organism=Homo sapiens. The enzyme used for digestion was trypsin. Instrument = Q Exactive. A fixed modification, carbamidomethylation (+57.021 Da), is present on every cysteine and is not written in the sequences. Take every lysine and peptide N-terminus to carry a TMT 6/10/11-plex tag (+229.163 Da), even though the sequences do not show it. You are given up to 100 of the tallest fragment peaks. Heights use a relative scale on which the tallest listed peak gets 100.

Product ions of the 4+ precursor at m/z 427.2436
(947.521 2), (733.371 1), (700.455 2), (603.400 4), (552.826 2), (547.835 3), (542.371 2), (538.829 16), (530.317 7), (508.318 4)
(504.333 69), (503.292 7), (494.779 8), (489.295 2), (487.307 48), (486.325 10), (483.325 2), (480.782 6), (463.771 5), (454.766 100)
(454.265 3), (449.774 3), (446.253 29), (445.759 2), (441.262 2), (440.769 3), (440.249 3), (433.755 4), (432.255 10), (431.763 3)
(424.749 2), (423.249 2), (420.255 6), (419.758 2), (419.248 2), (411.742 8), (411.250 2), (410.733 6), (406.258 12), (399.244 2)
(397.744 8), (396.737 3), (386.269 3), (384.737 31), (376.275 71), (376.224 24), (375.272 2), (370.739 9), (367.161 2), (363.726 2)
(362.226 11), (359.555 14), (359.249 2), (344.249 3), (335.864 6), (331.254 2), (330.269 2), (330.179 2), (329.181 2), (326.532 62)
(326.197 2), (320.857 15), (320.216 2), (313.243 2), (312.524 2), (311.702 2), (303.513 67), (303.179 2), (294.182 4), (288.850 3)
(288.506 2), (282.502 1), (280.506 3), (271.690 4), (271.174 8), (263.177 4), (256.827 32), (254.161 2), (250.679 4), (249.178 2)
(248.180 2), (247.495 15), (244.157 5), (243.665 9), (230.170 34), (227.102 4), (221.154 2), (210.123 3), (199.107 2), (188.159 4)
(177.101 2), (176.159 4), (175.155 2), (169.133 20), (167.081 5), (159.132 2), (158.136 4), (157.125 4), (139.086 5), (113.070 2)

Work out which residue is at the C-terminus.
Lysine (K)

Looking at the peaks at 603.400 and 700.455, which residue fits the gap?
Peak-to-peak difference 97.055; matches proline (P), residue mass 97.053.

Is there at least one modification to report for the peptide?
Yes, phosphorylation on S6.

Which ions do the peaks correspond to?
b6-H3PO4²⁺ = 454.766; y1 = 376.275; y2 = 504.333; y2-NH3 = 487.307; intact tag = 230.170; b4³⁺ = 256.827; b4²⁺ = 384.737; b4-NH3²⁺ = 376.224; y2-H2O = 486.325; b5-NH3²⁺ = 411.742; b7-H3PO4²⁺ = 503.292; b5²⁺ = 420.255; y2-NH3²⁺ = 244.157; internal-PE = 227.102; b2-NH3²⁺ = 263.177; b2²⁺ = 271.690; y3 = 603.400; b1 = 386.269; b5³⁺ = 280.506; b3²⁺ = 320.216; b8-H3PO4²⁺ = 552.826; b3-NH3²⁺ = 311.702; y1-NH3 = 359.249; internal-RP = 254.161; b2 = 542.371; y4 = 700.455; internal-PE-CO = 199.107; b5-H2O²⁺ = 411.250

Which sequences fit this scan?
RRPEAS(+79.97)PVQK (99%)

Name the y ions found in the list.
y1, y2, y3 and y4.

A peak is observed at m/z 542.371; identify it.
Ion: b2. m/z: 542.371. Corresponds to the first 2 residues (RR), charge 1+.